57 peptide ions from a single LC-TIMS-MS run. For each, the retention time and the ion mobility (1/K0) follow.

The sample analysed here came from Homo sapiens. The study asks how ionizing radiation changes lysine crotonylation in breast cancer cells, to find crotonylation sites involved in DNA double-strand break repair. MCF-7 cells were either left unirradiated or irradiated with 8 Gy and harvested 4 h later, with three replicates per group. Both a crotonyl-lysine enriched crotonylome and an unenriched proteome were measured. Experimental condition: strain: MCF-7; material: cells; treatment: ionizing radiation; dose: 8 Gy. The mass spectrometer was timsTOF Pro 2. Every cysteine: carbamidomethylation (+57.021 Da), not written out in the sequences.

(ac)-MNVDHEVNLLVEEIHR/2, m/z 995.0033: 72.0 min, 1/K0 1.227
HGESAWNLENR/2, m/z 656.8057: 11.0 min, 1/K0 0.940
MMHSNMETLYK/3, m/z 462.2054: 14.9 min, 1/K0 0.771
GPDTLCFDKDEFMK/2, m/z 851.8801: 40.3 min, 1/K0 1.082
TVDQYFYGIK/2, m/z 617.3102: 39.8 min, 1/K0 0.926
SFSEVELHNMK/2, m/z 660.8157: 18.3 min, 1/K0 1.002
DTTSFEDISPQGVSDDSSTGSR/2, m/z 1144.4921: 37.9 min, 1/K0 1.239
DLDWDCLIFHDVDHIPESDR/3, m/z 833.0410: 73.9 min, 1/K0 0.983
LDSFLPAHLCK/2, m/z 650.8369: 34.1 min, 1/K0 0.991
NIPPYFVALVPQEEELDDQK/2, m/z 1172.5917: 76.1 min, 1/K0 1.291
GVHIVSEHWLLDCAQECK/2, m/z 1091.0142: 40.1 min, 1/K0 1.241
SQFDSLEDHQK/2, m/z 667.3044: 9.2 min, 1/K0 0.967
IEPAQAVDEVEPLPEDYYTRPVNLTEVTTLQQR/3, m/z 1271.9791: 70.9 min, 1/K0 1.171
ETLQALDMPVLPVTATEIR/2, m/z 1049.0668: 77.1 min, 1/K0 1.200
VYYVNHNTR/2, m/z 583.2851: 1.5 min, 1/K0 0.896
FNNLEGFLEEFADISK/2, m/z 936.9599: 85.7 min, 1/K0 1.130
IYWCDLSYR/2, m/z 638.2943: 43.7 min, 1/K0 0.962
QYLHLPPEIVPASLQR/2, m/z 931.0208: 55.8 min, 1/K0 1.159
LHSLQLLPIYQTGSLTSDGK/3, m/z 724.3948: 57.4 min, 1/K0 0.909
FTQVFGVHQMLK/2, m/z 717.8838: 35.2 min, 1/K0 1.058
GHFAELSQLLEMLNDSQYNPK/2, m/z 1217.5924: 79.6 min, 1/K0 1.292
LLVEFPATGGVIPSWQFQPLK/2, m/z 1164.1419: 83.3 min, 1/K0 1.295
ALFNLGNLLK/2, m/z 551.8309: 72.2 min, 1/K0 0.882
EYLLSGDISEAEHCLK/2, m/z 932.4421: 47.3 min, 1/K0 1.205
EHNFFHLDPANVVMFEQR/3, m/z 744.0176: 60.3 min, 1/K0 0.900
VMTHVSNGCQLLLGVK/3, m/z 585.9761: 33.4 min, 1/K0 0.832
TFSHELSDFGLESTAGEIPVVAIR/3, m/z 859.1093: 72.9 min, 1/K0 0.969
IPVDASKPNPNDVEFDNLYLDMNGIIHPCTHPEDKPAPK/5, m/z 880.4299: 62.2 min, 1/K0 1.108
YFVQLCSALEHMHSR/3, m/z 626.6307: 41.4 min, 1/K0 0.914
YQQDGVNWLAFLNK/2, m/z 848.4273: 74.8 min, 1/K0 1.087
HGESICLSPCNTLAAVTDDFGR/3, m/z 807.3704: 63.9 min, 1/K0 0.923
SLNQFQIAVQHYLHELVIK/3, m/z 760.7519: 78.3 min, 1/K0 0.977
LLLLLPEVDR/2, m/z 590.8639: 68.1 min, 1/K0 0.927
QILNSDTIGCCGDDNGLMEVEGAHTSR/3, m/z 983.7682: 43.0 min, 1/K0 1.021
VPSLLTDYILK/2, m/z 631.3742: 67.2 min, 1/K0 0.968
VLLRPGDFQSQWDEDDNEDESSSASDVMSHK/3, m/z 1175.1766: 45.2 min, 1/K0 1.078
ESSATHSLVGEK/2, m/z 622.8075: 3.3 min, 1/K0 0.941
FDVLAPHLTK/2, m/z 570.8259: 31.5 min, 1/K0 0.943
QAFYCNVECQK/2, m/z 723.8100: 16.3 min, 1/K0 1.000
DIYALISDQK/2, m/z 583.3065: 48.6 min, 1/K0 0.933
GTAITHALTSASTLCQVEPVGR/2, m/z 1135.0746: 43.3 min, 1/K0 1.259
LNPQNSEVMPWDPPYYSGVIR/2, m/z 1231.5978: 67.8 min, 1/K0 1.306
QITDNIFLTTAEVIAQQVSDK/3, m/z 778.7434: 88.3 min, 1/K0 1.005
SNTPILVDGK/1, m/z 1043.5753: 15.8 min, 1/K0 1.106
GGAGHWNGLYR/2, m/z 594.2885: 10.7 min, 1/K0 0.924
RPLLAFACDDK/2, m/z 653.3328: 25.6 min, 1/K0 0.970
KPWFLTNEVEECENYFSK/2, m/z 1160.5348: 57.5 min, 1/K0 1.269
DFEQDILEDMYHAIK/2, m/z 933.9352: 80.9 min, 1/K0 1.168
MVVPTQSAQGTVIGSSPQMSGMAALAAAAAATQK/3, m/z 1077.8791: 75.2 min, 1/K0 1.286
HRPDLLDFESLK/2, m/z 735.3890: 38.4 min, 1/K0 1.004
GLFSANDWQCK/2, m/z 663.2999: 36.8 min, 1/K0 0.962
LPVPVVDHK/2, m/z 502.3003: 21.2 min, 1/K0 0.847
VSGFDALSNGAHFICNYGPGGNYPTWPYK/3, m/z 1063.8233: 73.3 min, 1/K0 1.073
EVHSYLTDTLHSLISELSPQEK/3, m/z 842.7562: 80.4 min, 1/K0 0.975
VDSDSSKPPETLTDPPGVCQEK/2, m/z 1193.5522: 22.8 min, 1/K0 1.237
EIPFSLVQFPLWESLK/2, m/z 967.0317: 88.4 min, 1/K0 1.160
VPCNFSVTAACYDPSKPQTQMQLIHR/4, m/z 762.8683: 43.4 min, 1/K0 0.987